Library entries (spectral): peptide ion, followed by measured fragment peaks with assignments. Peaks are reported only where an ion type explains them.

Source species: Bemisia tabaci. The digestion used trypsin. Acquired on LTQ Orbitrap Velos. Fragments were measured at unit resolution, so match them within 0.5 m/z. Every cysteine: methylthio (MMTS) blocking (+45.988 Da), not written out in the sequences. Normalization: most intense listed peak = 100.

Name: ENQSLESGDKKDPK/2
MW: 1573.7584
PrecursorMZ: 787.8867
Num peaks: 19
244.19 22 y2 or b2
615.32 8 y5
616.33 3 y5 iso1
723.63 9 y13²⁺
770.46 44 y7-NH3 or b7-H2O
779.02 100 p-H2O²⁺
874.36 7 y8
875.37 3 y8 iso1
960.32 5 b9
961.23 1 b9 iso1
1003.30 4 y9
1004.34 2 y9 iso1
1088.34 2 b10
1203.55 2 y11
1216.41 5 b11
1217.35 2 b11 iso1
1313.39 28 b12-H2O
1314.36 24 b12-H2O iso1
1331.40 94 y12 or b12
How sure: secure

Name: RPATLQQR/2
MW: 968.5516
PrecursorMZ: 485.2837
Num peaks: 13
157.06 3 y1-H2O
175.17 4 y1
254.15 2 b2
476.62 100 p-H2O²⁺
539.27 5 b5
628.26 4 y5-NH3
645.33 3 y5
667.33 7 b6
668.41 3 b6 iso1
716.39 4 y6
795.39 9 b7
813.43 29 y7
814.40 9 y7 iso1
How sure: secure

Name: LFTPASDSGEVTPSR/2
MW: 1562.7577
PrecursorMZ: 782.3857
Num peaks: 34
460.33 17 y4
461.32 2 y4 iso1
559.30 7 y5
599.35 2 b6-H2O
601.89 100 y12²⁺
643.48 48 y13-H2O²⁺
652.44 66 y13²⁺
688.18 2 y6
714.33 3 b7-H2O
725.99 2 y14²⁺
732.28 2 b7
745.39 7 y7
746.33 2 y7 iso1
773.40 73 p-H2O²⁺
832.34 9 y8
833.35 3 y8 iso1
947.30 6 y9
948.34 3 y9 iso1
987.26 2 b10-H2O
1005.33 3 b10
1034.34 13 y10
1035.35 4 y10 iso1
1086.35 4 b11-H2O
1104.32 11 b11
1105.35 11 y11
1106.34 3 y11 iso1
1187.36 7 b12-H2O
1188.38 3 b12-H2O iso1
1202.37 43 y12
1203.36 16 y12 iso1
1205.35 10 b12
1206.37 5 b12 iso1
1303.42 7 y13
1304.39 4 y13 iso1
How sure: secure

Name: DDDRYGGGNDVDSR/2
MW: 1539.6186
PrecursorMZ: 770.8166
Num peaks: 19
262.23 27 y2
476.28 10 y4
598.37 30 y11²⁺
647.10 6 b5-H2O
655.92 100 y12²⁺
713.46 33 y13²⁺
876.35 5 y9
877.36 1 y9 iso1
950.24 2 b9
1039.28 4 y10
1040.26 2 y10 iso1
1065.22 16 b10
1066.25 7 b10 iso1
1164.27 5 b11
1165.32 3 b11 iso1
1262.29 3 b12-NH3
1263.31 2 b12-NH3 iso1
1279.28 51 b12
1280.30 24 b12 iso1
How sure: secure